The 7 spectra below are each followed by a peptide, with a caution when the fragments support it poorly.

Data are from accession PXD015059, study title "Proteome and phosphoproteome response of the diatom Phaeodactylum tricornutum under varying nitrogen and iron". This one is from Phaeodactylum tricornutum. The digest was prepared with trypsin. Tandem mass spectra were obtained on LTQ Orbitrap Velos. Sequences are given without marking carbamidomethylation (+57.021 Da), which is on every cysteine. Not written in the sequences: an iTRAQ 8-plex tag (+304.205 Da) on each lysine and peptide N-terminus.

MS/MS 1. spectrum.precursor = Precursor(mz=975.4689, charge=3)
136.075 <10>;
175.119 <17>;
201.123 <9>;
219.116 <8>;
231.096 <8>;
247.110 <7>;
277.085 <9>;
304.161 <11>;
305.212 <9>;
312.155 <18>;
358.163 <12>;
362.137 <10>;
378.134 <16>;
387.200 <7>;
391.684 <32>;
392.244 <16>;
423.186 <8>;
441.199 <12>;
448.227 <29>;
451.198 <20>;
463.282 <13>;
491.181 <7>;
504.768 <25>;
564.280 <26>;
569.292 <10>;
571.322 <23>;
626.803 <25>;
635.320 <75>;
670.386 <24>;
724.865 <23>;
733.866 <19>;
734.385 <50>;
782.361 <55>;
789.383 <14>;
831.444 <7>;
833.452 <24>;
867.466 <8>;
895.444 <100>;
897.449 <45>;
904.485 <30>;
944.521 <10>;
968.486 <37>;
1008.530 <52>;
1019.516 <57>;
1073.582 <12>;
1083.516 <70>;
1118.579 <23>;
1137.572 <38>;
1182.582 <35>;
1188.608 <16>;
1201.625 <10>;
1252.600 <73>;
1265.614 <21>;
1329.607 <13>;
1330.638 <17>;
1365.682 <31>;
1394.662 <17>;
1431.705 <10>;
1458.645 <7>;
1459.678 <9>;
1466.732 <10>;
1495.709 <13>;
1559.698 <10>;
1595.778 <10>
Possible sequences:
1. SAGDM(ox)LLEDLTEMVDAYVALM(diox)ER (confidence 0.60)
2. SAGDM(ox)LLEDLTEM(diox)VDAYVALMER (confidence 0.25)
The site of the modification is ambiguous.
Organism: Phaeodactylum tricornutum; Observed mass: 2923.385 Da
Labelled peaks, taking the likeliest candidate:
- 895.444: b6
- 635.320: b4
- 1252.600: b9
- 782.361: b5
- 1008.530: b7
- 1137.572: b8
- 1365.682: b10
- 175.119: y1
- 392.244: b1
- 1188.608: b9-CH4SO
- 1329.607: y11
- 463.282: b2
- 304.161: y2
- 1559.698: y13
- 362.137: int(TEM)
- 1466.732: b11
- 136.075: imm. Y
- 1595.778: b12
- 305.212: whole tag
- 1458.645: y12
- 831.444: b6-CH4SO

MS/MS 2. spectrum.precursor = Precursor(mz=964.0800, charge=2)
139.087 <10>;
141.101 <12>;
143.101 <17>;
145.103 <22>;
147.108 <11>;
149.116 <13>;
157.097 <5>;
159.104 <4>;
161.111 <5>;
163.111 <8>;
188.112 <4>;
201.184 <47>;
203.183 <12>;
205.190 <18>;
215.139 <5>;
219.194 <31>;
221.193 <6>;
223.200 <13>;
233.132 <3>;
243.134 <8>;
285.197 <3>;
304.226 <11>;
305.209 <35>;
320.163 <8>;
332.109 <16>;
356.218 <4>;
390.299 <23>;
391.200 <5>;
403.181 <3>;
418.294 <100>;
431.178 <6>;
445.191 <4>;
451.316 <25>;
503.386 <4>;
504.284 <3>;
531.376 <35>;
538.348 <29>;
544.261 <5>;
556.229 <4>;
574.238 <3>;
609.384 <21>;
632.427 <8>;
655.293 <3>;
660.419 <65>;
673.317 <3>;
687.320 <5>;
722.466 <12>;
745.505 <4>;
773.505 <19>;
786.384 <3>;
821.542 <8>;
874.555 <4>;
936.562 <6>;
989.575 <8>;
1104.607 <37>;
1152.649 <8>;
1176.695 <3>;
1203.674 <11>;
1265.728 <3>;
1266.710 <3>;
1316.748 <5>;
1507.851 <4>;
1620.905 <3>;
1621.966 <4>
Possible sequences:
1. ILEITDDVLASK via the M+2 peak (confidence 0.99)
Calculated monoisotopic mass: 1924.1342 Da; Organism: Phaeodactylum tricornutum; Observed mass: 1926.145 Da (M+2 peak)
Labelled peaks:
- 418.294: b1
- 660.419: b3
- 1104.607: b7
- 305.209: whole tag
- 531.376: b2
- 538.348: y2
- 451.316: y1
- 390.299: a1
- 609.384: y3
- 773.505: b4
- 332.109: int(TDD)
- 722.466: y4
- 1203.674: b8
- 243.134: int(LE)
- 989.575: b6
- 1152.649: y8
- 821.542: y5
- 632.427: a3
- 936.562: y6
- 431.178: int(TDDV)
- 215.139: int(IT)
- 1316.748: b9
- 356.218: int(LEI)
- 874.555: b5
- 503.386: a2
- 445.191: int(ITDD)
- 745.505: a4
- 1507.851: y11
- 1265.728: y9

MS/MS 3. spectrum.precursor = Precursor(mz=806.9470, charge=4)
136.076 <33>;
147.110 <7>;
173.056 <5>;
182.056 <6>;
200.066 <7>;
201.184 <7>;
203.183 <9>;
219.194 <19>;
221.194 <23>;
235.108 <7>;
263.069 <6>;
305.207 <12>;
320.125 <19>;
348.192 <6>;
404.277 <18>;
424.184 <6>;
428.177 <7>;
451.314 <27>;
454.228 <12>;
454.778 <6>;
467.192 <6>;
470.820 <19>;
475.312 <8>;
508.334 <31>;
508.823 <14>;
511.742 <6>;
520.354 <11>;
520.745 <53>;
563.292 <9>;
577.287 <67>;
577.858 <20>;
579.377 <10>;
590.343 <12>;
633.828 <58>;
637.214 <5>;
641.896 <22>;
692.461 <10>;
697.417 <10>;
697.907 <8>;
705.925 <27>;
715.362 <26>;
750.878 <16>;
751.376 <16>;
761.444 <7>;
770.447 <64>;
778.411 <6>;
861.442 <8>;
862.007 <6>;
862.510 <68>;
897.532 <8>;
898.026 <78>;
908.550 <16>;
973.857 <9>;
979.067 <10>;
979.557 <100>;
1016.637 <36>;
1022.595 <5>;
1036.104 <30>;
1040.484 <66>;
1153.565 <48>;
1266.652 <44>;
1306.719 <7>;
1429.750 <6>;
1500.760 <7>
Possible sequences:
1. VADSTM(ox)DLLYALAEQQDVKGK via the M+1 peak (confidence 0.99)
Calculated monoisotopic mass: 3222.7574 Da; Observed mass: 3223.759 Da (M+1 peak)
Labelled peaks:
- 979.557: y12^2
- 898.026: y11^2
- 862.510: y10^2
- 1040.484: b7
- 770.447: y8^2
- 1153.565: b8
- 1266.652: b9
- 136.076: imm. Y
- 508.334: y2
- 1036.104: y13^2
- 451.314: y1
- 705.925: y7^2
- 641.896: y6^2
- 470.820: y3^2
- 404.277: b1
- 590.343: b3
- 520.354: y4^2
- 697.417: y7-NH3^2
- 475.312: b2
- 761.444: y8-H2O^2
- 235.108: int(YA)
- 1500.760: b11
- 778.411: b5
- 348.192: int(LYA)
- 263.069: int(M(ox)D)

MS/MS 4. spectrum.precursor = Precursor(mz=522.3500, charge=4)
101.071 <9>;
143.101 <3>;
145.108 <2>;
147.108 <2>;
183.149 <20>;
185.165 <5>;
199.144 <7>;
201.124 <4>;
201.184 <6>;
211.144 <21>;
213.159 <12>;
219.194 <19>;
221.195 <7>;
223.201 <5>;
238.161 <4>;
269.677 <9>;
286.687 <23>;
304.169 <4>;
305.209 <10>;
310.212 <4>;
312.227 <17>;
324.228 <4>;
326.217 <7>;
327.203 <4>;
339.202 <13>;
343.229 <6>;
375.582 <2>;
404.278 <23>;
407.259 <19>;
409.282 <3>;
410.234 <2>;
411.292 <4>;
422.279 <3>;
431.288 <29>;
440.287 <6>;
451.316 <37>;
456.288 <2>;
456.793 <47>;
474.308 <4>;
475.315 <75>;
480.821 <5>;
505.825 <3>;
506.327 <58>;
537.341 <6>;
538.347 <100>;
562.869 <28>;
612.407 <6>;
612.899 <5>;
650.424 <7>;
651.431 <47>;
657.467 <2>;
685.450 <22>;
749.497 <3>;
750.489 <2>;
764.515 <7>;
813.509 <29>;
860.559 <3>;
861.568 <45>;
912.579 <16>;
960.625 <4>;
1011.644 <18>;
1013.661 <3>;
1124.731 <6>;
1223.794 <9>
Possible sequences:
1. VAPLQVVIVPIISK via the M+2 peak (confidence 0.99)
Calculated monoisotopic mass: 2083.3594 Da; Organism: Phaeodactylum tricornutum; Observed mass: 2085.371 Da (M+2 peak)
Labelled peaks:
- 538.347: y2
- 475.315: b2
- 651.431: y3
- 861.568: y5
- 451.316: y1
- 431.288: y5^2
- 813.509: b5
- 404.278: b1
- 685.450: b4
- 211.144: int(PL)
- 183.149: int(PL-CO)
- 1011.644: b7
- 312.227: int(VVI)
- 912.579: b6
- 339.202: int(PLQ)
- 213.159: int(VI)
- 305.209: whole tag
- 269.677: y2^2
- 101.071: imm. Q
- 1223.794: b9
- 326.217: y3^2
- 764.515: y4
- 199.144: int(VV)
- 650.424: int(PLQVVI)
- 1124.731: b8
- 440.287: int(LQVV)
- 480.821: y6^2
- 185.165: int(VI-CO)
- 327.203: int(QVV)
- 411.292: int(VVIV)
- 960.625: y6
- 310.212: int(IVP)
- 324.228: int(PII)
- 201.124: int(IS)
- 422.279: y5-H2O^2
- 410.234: int(APLQ)

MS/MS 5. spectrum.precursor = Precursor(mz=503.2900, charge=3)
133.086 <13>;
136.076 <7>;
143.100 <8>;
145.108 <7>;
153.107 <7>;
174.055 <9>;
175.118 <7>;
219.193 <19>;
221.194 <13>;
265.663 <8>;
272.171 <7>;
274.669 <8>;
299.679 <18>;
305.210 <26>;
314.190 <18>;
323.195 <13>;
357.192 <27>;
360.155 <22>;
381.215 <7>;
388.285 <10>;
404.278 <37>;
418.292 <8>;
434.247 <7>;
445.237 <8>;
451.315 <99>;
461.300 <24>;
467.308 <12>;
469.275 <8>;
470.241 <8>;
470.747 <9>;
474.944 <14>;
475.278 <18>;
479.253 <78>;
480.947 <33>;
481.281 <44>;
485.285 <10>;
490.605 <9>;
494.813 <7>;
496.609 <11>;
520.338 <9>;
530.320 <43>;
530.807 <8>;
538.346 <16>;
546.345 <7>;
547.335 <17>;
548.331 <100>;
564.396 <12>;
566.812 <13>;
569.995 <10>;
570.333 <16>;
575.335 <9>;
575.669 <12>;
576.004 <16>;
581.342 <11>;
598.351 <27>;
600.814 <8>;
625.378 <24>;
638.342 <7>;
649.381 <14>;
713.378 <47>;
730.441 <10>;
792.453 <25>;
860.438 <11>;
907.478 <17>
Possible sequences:
1. VGSPFDM(ox)K via the M+3 peak (confidence 0.99)
Calculated monoisotopic mass: 1503.8217 Da; Organism: Phaeodactylum tricornutum; Observed mass: 1506.848 Da (M+3 peak)
Labelled peaks:
- 548.331: b3
- 451.315: y1
- 479.253: y5^2
- 713.378: y3
- 481.281: precursor-CH4SO^3 M+1
- 530.320: b3-H2O
- 404.278: b1
- 480.947: precursor-CH4SO^3
- 598.351: y2
- 357.192: y3^2
- 305.210: whole tag
- 792.453: b5
- 461.300: b2
- 360.155: int(PFD)
- 299.679: y2^2
- 907.478: b6
- 649.381: y3-CH4SO
- 860.438: y4
- 520.338: a3

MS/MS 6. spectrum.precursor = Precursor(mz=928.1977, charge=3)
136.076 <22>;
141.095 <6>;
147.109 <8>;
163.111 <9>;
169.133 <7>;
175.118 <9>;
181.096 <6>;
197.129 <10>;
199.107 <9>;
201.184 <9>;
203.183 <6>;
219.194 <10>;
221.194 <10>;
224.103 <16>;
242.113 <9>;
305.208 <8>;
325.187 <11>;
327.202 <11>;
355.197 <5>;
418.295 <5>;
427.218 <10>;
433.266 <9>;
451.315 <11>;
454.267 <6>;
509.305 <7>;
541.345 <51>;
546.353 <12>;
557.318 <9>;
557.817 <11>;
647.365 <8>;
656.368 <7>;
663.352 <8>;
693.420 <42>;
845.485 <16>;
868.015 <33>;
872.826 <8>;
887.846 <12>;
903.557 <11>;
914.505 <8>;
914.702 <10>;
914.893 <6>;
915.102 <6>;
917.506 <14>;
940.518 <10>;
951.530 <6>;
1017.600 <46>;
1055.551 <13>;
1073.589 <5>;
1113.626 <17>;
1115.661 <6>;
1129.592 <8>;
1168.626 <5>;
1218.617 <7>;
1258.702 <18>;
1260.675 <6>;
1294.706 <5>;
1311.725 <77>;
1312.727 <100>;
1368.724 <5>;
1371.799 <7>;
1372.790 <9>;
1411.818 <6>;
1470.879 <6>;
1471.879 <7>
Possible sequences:
1. QLFPLNPSGIVPTPVTAASLGLER via the M+1 peak (confidence 0.90)
Calculated monoisotopic mass: 2780.5743 Da; Organism: Phaeodactylum tricornutum; Observed mass: 2781.571 Da (M+1 peak)
Labelled peaks:
- 1312.727: y13 M+1
- 1311.725: y13
- 1017.600: b6
- 693.420: b3
- 1258.702: b9
- 1113.626: y11
- 224.103: int(PSG-H2O)
- 917.506: y9
- 546.353: b2
- 325.187: int(PLN)
- 903.557: b5
- 557.817: y11^2 M+1
- 242.113: int(PSG)
- 433.266: b1
- 175.118: y1
- 557.318: y11^2
- 647.365: y13-H2O^2
- 1371.799: b10
- 656.368: y13^2
- 1471.879: b11 M+1
- 454.267: int(PSGIV)
- 1470.879: b11
- 355.197: int(PSGI)
- 1294.706: y13-NH3

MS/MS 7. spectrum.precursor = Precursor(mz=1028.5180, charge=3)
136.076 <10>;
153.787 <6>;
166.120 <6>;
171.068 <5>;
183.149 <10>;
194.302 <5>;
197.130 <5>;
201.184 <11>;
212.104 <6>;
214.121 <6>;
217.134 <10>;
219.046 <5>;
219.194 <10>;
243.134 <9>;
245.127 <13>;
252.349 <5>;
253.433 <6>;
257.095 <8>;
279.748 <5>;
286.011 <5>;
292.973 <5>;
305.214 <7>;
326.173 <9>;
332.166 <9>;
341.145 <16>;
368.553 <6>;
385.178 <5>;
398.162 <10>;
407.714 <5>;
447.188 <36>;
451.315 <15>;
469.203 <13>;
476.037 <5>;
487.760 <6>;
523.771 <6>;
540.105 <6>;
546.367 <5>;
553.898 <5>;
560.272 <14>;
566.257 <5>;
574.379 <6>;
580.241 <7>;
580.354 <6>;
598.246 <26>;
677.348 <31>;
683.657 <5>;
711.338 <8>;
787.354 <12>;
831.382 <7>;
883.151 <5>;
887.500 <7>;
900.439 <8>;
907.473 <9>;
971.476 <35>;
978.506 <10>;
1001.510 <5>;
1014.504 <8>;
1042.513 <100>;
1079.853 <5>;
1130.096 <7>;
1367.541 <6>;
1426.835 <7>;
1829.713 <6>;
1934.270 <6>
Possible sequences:
1. DGYM(ox)LAAPGGEGAEITTIQPLPFSDLV via the M+1 peak (confidence 0.40)
2. DGYM(ox)LAAPGGEGAEITTIQ(deam)PLPFSDLV (confidence 0.20)
The 1 Da shift has two readings: isotope or deamidation.
Observed mass: 3082.532 Da (M+1 peak)
Labelled peaks, taking the likeliest candidate:
- 1042.513: b7
- 447.188: int(PFSD)
- 971.476: b6
- 677.348: y6
- 341.145: int(PGGE)
- 560.272: int(PFSDL)
- 469.203: int(PGGEGA)
- 787.354: b4
- 398.162: int(PGGEG)
- 136.076: imm. Y
- 907.473: b6-CH4SO
- 900.439: b5
- 212.104: int(PGG)